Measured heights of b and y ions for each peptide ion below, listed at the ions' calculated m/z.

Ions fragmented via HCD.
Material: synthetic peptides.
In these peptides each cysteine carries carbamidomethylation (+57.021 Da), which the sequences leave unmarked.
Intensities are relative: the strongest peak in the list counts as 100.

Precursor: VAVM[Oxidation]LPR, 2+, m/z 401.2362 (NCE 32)
171.1128 = 80 (b2)
175.1190 = 40 (y1)
266.6492 = 6 (y4++)
270.1812 = 8 (b3)
272.1717 = 44 (y2)
316.1834 = 20 (y5++)
351.7020 = 1 (y6++)
385.2558 = 58 (y3)
417.2166 = 2 (b4)
532.2912 = 100 (y4)
631.3596 = 63 (y5)
702.3967 = 59 (y6)

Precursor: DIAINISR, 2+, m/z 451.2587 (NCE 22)
175.1190 = 1 (y1)
229.1183 = 42 (b2)
245.1426 = 1 (y4++)
262.1510 = 4 (y2)
300.1554 = 25 (b3)
301.6847 = 1 (y5++)
337.2032 = 5 (y6++)
375.2350 = 4 (y3)
393.7452 = 1 (y7++)
413.2395 = 4 (b4)
489.2780 = 36 (y4)
527.2824 = 1 (b5)
602.3621 = 28 (y5)
640.3665 = 1 (b6)
673.3992 = 100 (y6)
727.3985 = 1 (b7)

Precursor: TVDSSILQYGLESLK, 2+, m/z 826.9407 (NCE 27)
147.1128 = 14 (y1)
201.1234 = 47 (b2)
316.1503 = 12 (b3)
347.2289 = 18 (y3)
403.1823 = 15 (b4)
476.2715 = 21 (y4)
646.3770 = 36 (y6)
716.3825 = 13 (b7)
809.4404 = 35 (y7)
937.4989 = 50 (y8)
1050.5830 = 100 (y9)
1163.6670 = 29 (y10)
1250.6991 = 24 (y11)
1337.7311 = 13 (y12)
1452.7581 = 64 (y13)

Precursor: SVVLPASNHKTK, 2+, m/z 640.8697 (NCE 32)
147.1128 = 8 (y1)
187.1077 = 53 (b2)
248.1605 = 4 (y2)
286.1761 = 79 (b3)
376.2554 = 2 (y3)
393.2169 = 1 (y7++)
399.2602 = 5 (b4)
441.7432 = 36 (y8++)
498.2853 = 10 (y9++)
513.3143 = 3 (y4)
547.8195 = 3 (y10++)
627.3573 = 2 (y5)
714.3893 = 6 (y6)
768.4250 = 1 (b8)
785.4265 = 5 (y7)
882.4792 = 100 (y8)
995.5632 = 15 (y9)
1033.5789 = 1 (b10)
1094.6317 = 7 (y10)

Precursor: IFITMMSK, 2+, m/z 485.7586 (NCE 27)
147.1128 = 2 (y1)
234.1448 = 5 (y2)
261.1598 = 37 (b2)
355.6824 = 1 (y6++)
365.1853 = 7 (y3)
374.2438 = 2 (b3)
429.2166 = 1 (y7++)
496.2258 = 8 (y4)
597.2735 = 33 (y5)
710.3575 = 100 (y6)
857.4260 = 46 (y7)

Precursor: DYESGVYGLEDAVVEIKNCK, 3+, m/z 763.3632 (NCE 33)
147.1128 = 10 (y1)
279.0975 = 100 (b2)
307.1435 = 18 (y2)
408.1401 = 34 (b3)
421.1864 = 48 (y3)
445.7419 = 4 (y7++)
530.7946 = 2 (y9++)
549.2814 = 66 (y4)
552.1936 = 14 (b5)
588.3081 = 9 (y10++)
651.2620 = 11 (b6)
652.8294 = 17 (y11++)
662.3654 = 53 (y5)
709.3714 = 12 (y12++)
737.8821 = 46 (y13++)
791.4080 = 63 (y6)
819.4138 = 88 (y14++)
868.9480 = 10 (y15++)
890.4764 = 93 (y7)
897.4587 = 16 (y16++)
940.9747 = 24 (y17++)
989.5448 = 49 (y8)
1005.4960 = 15 (y18++)
1060.5819 = 36 (y9)
1175.6089 = 43 (y10)
1304.6515 = 40 (y11)
1417.7356 = 8 (y12)
1474.7570 = 20 (y13)

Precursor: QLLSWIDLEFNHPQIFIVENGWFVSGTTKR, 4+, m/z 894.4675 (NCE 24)
175.1190 = 7 (y1)
242.1499 = 54 (b2)
355.2340 = 34 (b3)
442.2660 = 14 (b4)
448.2534 = 9 (y8++)
541.2931 = 8 (y9++)
562.3307 = 9 (y5)
626.8253 = 6 (y11++)
628.3453 = 8 (b5)
649.3628 = 21 (y6)
691.3466 = 13 (y12++)
693.7056 = 8 (y18+++)
740.8808 = 5 (y13++)
748.4312 = 22 (y7)
826.4290 = 17 (y21+++)
856.4564 = 8 (b7)
869.4432 = 19 (y22+++)
870.9570 = 8 (y15++)
907.1379 = 23 (y23+++)
945.4802 = 100 (y24+++)
969.5404 = 7 (b8)
983.1749 = 76 (y25+++)
991.5121 = 11 (b16++)
1040.0547 = 12 (y18++)
1045.2013 = 50 (y26+++)
1074.2120 = 61 (y27+++)
1081.5789 = 11 (y9)
1097.5884 = 7 (b18++)
1111.9067 = 47 (y28+++)
1138.6003 = 8 (y10)
1149.6013 = 17 (y29+++)
1165.6056 = 8 (y20++)
1239.1399 = 16 (y21++)
1381.6859 = 8 (y12)

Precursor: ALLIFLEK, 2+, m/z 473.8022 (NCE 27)
147.1128 = 5 (y1)
185.1284 = 59 (b2)
276.1554 = 13 (y2)
298.2125 = 24 (b3)
325.1996 = 1 (y5++)
381.7416 = 5 (y6++)
389.2395 = 15 (y3)
411.2966 = 2 (b4)
438.2837 = 1 (y7++)
536.3079 = 59 (y4)
558.3650 = 1 (b5)
649.3920 = 60 (y5)
762.4760 = 100 (y6)
875.5601 = 4 (y7)

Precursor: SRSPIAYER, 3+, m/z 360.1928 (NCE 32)
166.0899 = 4 (b3++)
175.1190 = 44 (y1)
214.6162 = 2 (b4++)
234.1161 = 1 (y3++)
244.1404 = 24 (b2)
304.1616 = 18 (y2)
331.1725 = 100 (b3)
428.2252 = 6 (b4)
467.2249 = 40 (y3)
538.2620 = 77 (y4)
541.3093 = 17 (b5)
612.3464 = 4 (b6)
651.3461 = 2 (y5)

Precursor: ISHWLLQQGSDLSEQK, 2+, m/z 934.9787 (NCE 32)
147.1128 = 14 (y1)
275.1714 = 24 (y2)
338.1823 = 100 (b3)
404.2140 = 9 (y3)
491.2460 = 37 (y4)
524.2616 = 86 (b4)
604.3301 = 34 (y5)
637.3456 = 82 (b5)
719.3570 = 14 (y6)
750.4297 = 30 (b6)
806.3890 = 24 (y7)
834.9207 = 32 (y14++)
863.4105 = 57 (y8)
878.4883 = 26 (b7)
991.4691 = 26 (y9)
1006.5469 = 15 (b8)
1063.5684 = 8 (b9)
1119.5277 = 27 (y10)
1150.6003 = 7 (b10)
1232.6117 = 63 (y11)
1265.6273 = 13 (b11)
1345.6958 = 57 (y12)
1378.7114 = 6 (b12)
1531.7751 = 38 (y13)

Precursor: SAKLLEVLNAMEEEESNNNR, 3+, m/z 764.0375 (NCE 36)
159.0764 = 6 (b2)
175.1190 = 25 (y1)
287.1714 = 9 (b3)
289.1619 = 16 (y2)
302.6435 = 1 (y5++)
321.6947 = 2 (b6++)
371.2289 = 4 (b7++)
400.2554 = 27 (b4)
403.2048 = 22 (y3)
427.7709 = 7 (b8++)
484.7924 = 7 (b9++)
513.3395 = 21 (b5)
517.2477 = 33 (y4)
520.3110 = 19 (b10++)
604.2798 = 100 (y5)
642.3821 = 35 (b6)
733.3223 = 78 (y6)
741.4505 = 67 (b7)
854.5346 = 26 (b8)
862.3649 = 61 (y7)
968.5775 = 11 (b9)
991.4075 = 65 (y8)
1039.6146 = 19 (b10)
1120.4502 = 68 (y9)
1170.6552 = 2 (b11)
1251.4906 = 23 (y10)
1299.6978 = 2 (b12)
1322.5277 = 10 (y11)
1436.5707 = 4 (y12)

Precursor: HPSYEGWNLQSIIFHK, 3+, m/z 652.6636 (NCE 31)
147.1128 = 35 (y1)
235.1190 = 46 (b2)
284.1717 = 39 (y2)
429.1825 = 23 (b7++)
431.2401 = 37 (y3)
485.2143 = 5 (b4)
486.2039 = 12 (b8++)
493.2951 = 15 (y8++)
542.7460 = 15 (b9++)
544.3242 = 31 (y4)
614.2569 = 15 (b5)
643.3562 = 6 (y10++)
657.4083 = 25 (y5)
671.2784 = 53 (b6)
744.4403 = 100 (y6)
857.3577 = 47 (b7)
872.4988 = 65 (y7)
909.9623 = 21 (y15++)
971.4006 = 83 (b8)
985.5829 = 26 (y8)
1084.4846 = 19 (b9)
1099.6259 = 6 (y9)

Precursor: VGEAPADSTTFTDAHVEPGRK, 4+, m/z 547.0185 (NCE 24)
147.1128 = 1 (y1)
157.0972 = 16 (b2)
229.1477 = 1 (y4++)
286.1397 = 12 (b3)
357.1768 = 26 (b4)
360.2354 = 1 (y3)
370.5281 = 1 (y10+++)
411.7327 = 4 (y7++)
419.5509 = 8 (y11+++)
447.2512 = 13 (y8++)
453.2335 = 10 (y12+++)
454.2296 = 5 (b5)
457.2881 = 10 (y4)
486.9160 = 4 (y13+++)
504.7647 = 10 (y9++)
515.9267 = 2 (y14+++)
525.2667 = 7 (b6)
554.2690 = 1 (y15+++)
555.2885 = 53 (y10++)
586.3307 = 7 (y5)
610.2990 = 36 (y17+++)
628.8228 = 100 (y11++)
633.9780 = 11 (y18+++)
640.2937 = 15 (b7)
679.3466 = 96 (y12++)
685.3992 = 5 (y6)
695.9994 = 1 (y20+++)
727.3257 = 7 (b8)
729.8704 = 23 (y13++)
773.3864 = 11 (y14++)
800.3679 = 2 (b16++)
822.4581 = 1 (y7)
828.3734 = 5 (b9)
830.8999 = 7 (y15++)
866.4185 = 2 (y16++)
893.4952 = 1 (y8)
914.9448 = 5 (y17++)
929.4211 = 3 (b10)
950.4634 = 1 (y18++)
1008.5221 = 1 (y9)

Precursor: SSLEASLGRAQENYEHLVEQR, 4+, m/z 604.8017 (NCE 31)
175.0713 = 21 (b2)
175.1190 = 7 (y1)
288.1554 = 5 (b3)
303.1775 = 18 (y2)
391.2194 = 18 (y6++)
417.1980 = 7 (b4)
432.2201 = 6 (y3)
455.7407 = 4 (y7++)
531.2885 = 21 (y4)
537.2723 = 3 (y8++)
575.2672 = 2 (b6)
576.9519 = 13 (y14+++)
594.2938 = 5 (y9++)
614.6466 = 14 (y15+++)
615.3097 = 4 (b12++)
643.6573 = 46 (y16+++)
658.8151 = 4 (y10++)
662.3290 = 4 (b18+++)
667.3363 = 100 (y17+++)
710.3505 = 98 (y18+++)
722.8444 = 2 (y11++)
748.0452 = 43 (y19+++)
777.0559 = 8 (y20+++)
781.4315 = 14 (y6)
836.4135 = 2 (y13++)
864.9243 = 4 (y14++)
910.4741 = 5 (y7)
921.4663 = 4 (y15++)
964.9823 = 6 (y16++)
1000.5009 = 7 (y17++)
1065.0221 = 3 (y18++)
1073.5375 = 1 (y8)